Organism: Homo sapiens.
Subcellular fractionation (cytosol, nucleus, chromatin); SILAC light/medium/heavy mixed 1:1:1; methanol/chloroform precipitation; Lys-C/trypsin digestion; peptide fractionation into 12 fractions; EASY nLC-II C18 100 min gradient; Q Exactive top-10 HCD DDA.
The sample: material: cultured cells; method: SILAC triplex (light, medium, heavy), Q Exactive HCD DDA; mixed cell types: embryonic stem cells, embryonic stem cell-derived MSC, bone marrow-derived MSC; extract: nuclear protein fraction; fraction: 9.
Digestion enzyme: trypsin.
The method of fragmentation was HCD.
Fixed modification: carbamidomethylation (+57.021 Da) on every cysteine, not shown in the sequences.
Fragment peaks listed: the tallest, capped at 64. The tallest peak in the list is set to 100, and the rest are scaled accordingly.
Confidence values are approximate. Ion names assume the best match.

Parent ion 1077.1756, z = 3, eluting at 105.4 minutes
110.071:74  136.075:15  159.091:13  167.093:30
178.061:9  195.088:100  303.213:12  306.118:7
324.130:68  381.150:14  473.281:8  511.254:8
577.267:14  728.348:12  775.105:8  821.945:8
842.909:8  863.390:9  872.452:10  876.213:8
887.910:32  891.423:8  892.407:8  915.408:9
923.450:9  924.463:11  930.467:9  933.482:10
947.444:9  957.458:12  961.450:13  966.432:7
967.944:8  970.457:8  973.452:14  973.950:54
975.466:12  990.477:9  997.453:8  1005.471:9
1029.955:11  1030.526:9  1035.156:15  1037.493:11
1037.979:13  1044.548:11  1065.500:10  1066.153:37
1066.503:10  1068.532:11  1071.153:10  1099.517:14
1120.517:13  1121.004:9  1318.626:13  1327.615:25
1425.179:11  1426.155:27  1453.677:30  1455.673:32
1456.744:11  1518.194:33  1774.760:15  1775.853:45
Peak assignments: 110.071 [imm(H)] | 136.075 [imm(Y)] | 159.091 [imm(W)] | 167.093 [a(2)] | 195.088 [b(2)] | 303.213 [y(2)] | 306.118 [b(3)-H2O] | 324.130 [b(3)] | 381.150 [b(4)] | 577.267 [b(6)] | 728.348 [b(13)^2] | 887.910 [y(15)^2] | 915.408 [y(7)] | 947.444 [y(16)-H2O^2] | 973.452 [b(9)-NH3] | 990.477 [b(9)] | 1071.153 [precursor-H2O^3] | 1099.517 [y(9)] | 1120.517 [y(19)^2] | 1318.626 [b(12)] | 1425.179 [y(24)^2] | 1453.677 [y(25)^2] | 1455.673 [b(13)] | 1518.194 [y(26)^2]
Best match: GHEGPVWQVAWAHPMYGNILASCSYDRK, very likely
Mods: only the fixed ones
Chemical formula: C145H209N41O40S2
Intensity explained: 53%
Cleavages seen: 10 of 27
Protein match: Protein SEC13 homolog (SEC13, P55735)
Organism: Homo sapiens
Order not fixed by the main ion series: G1-H2, P5-V6, W7-V9, A10-A12, P14-I19, L20-A21, S22-D26, R27-K28